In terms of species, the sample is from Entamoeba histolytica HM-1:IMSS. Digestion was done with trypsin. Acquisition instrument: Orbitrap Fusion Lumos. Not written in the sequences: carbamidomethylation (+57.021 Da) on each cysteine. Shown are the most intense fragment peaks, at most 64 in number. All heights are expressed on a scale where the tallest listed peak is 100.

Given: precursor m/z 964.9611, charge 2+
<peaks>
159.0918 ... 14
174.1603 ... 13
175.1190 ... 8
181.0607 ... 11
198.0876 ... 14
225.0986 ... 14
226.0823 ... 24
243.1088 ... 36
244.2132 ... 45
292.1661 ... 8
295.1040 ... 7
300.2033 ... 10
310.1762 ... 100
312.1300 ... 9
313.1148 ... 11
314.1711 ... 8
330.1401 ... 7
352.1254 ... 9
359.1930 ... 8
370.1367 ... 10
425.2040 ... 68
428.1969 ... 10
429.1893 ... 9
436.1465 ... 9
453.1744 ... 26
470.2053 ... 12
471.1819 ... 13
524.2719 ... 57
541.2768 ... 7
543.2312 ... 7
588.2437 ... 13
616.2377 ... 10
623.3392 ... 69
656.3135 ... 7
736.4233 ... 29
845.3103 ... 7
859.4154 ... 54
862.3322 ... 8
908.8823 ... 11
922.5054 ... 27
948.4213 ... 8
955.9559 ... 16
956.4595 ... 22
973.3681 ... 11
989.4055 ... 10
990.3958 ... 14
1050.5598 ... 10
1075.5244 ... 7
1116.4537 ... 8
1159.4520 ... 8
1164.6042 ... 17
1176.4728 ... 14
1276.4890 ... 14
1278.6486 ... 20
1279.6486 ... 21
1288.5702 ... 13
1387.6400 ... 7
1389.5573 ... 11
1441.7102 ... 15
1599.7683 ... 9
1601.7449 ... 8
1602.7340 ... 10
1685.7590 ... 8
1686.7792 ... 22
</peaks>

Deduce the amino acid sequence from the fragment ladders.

Since the precursor at m/z 964.9611 has charge 2+, its neutral mass is 1927.908 Da.

Here is the y series, read from the C-terminus and starting from water plus a proton (19.018):
y2 310.1762: +291.1584 = a gap, perhaps K + Y
y3 425.2040: +115.0278 = D
y4 524.2719: +99.0679 = V
y5 623.3392: +99.0673 = V
y6 736.4233: +113.0841 = L/I
y7 922.5054: +186.0821 = W
y8 1050.5598: +128.0544 = Q
y9 1164.6042: +114.0444 = N
y10 1278.6486: +114.0444 = N
y11 1441.7102: +163.0616 = Y
y13 1599.7683: +158.0581 = a gap, perhaps A + S, or G + T
MH+ minus the last y ion: 329.15 = an unread stretch

Series: b; read from: N-terminus; start: a proton (1.007):
b2 243.1088: +242.1015 = a gap, perhaps N + Q
b3 330.1401: +87.0313 = S

Result: {242.1015}S{158.0581}YNNQWLVVD{291.1584}, incomplete where a mass is shown. L = Leu or Ile.

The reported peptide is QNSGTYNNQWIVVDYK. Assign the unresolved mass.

242.1015 = QN (calculated 242.102)
158.0581 = GT (calculated 158.069)
291.1584 = YK (calculated 291.158)
Whole peptide: calculated 1927.906 Da, measured 1927.908.

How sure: 99%
Ion assignments:
immonium W	159.0918
b2-H2O	225.0986
b2-NH3	226.0823
b2	243.1088
y2-H2O	292.1661
y2	310.1762
b3-H2O	312.1300
b3-NH3	313.1148
internal-VVD	314.1711
b3	330.1401
b4-NH3	370.1367
y3	425.2040
internal-NQW	429.1893
b5-NH3	471.1819
y4	524.2719
internal-NNQW	543.2312
y5	623.3392
y6	736.4233
b8-NH3	862.3322
y7	922.5054
prec-H2O++	955.9559
prec-H2O++ iso1	956.4595
b9-H2O	989.4055
b9-NH3	990.3958
y8	1050.5598
y9	1164.6042
b10-NH3	1176.4728
y10	1278.6486
y10 iso1	1279.6486
b11-H2O	1288.5702
b12-H2O	1387.6400
y11	1441.7102
y13	1599.7683
b14-H2O	1601.7449
Likely interfering peptide: LPGCLLCSDDDTICYK (2+, m/z 965.42): b4 428.1969, y3 470.2053, b5 541.2768, y9 1116.4537, y10 1276.4890, y11 1389.5573